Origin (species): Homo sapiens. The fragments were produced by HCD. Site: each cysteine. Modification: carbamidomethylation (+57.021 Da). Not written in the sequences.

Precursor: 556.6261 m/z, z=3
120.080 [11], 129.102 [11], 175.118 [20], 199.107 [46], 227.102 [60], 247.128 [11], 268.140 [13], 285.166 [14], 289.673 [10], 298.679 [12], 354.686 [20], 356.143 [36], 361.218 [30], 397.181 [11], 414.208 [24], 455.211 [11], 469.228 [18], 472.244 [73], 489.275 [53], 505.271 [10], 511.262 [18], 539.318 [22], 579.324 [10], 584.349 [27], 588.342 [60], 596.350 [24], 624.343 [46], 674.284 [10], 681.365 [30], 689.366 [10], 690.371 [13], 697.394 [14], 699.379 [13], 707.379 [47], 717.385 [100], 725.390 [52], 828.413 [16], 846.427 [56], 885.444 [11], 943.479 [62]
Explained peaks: 175.118 y(1), 361.218 y(3), 489.275 y(4), 588.342 y(5), 717.385 y(6), 846.427 y(7), 943.479 y(8), 472.244 y(8)(2+), 285.166 b(2), 414.208 b(3), 511.262 b(4), 624.343 b(5), 725.390 b(6), 699.379 y(6)-18, 828.413 y(7)-18, 268.140 b(2)-17, 397.181 b(3)-17, 247.128 b(4)-18(2+), 707.379 b(6)-18, 354.686 b(6)-17(2+), 596.350 a(5), 697.394 a(6), 199.107 int. TP, 227.102 int. EP, 356.143 int. PEE, 455.211 int. PEEV
Potential peptides: {"QREPLTPEEVQSVR": "99%"}
PTMs: none
Monoisotopic mass: 1666.8638 Da
Mass error: -4.4 ppm
Explained intensity: 82%
Protein match: Anamorsin (CIAPIN1, Q6FI81)
Protein's organism: Homo sapiens